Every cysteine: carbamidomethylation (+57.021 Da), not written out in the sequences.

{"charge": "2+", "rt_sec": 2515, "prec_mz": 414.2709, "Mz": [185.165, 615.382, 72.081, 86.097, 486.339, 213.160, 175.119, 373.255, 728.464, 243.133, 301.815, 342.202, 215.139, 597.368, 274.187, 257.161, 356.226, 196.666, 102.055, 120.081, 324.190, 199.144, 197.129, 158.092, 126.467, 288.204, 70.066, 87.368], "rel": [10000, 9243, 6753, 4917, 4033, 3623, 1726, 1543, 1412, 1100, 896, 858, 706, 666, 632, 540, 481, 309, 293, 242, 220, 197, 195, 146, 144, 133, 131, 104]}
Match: VLEIVVR, firm
Mods: none; Molecular formula: C38H70N10O10; Explained intensity: 96%; Protein: 2,2-dialkylglycine decarboxylase (SMACR_07315, A0A8S8ZDS0); Taxon: Sordaria macrospora; Precursor neutral mass: 826.527 Da; Order not fixed by the main ion series: none
Identified fragments:
* 185.17 = a2
* 615.38 = y5
* 72.08 = imm V
* 86.10 = imm L/I
* 486.34 = y4
* 213.16 = b2
* 175.12 = y1
* 373.26 = y3
* 728.46 = y6
* 243.13 = int LE
* 342.20 = b3
* 215.14 = int LE-CO
* 597.37 = y5-H2O
* 274.19 = y2
* 257.16 = y2-NH3
* 356.23 = y3-NH3
* 102.06 = imm E
* 324.19 = b3-H2O
* 199.14 = int VV
* 158.09 = y1-NH3

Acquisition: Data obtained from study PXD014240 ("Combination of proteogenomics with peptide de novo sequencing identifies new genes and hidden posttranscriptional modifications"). The sample comes from Sordaria macrospora. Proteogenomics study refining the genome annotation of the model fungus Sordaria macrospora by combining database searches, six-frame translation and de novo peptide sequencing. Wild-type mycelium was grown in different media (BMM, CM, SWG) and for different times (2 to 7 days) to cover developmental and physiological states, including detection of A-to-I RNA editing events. Experimental condition: strain: R19027 (wild type); genotype: wild type; genome: PRJNA391581; material: mycelium; time: 7 days; medium: BMM liquid medium; method: trypsin digestion, pH 8. Proteins were cut into peptides with trypsin.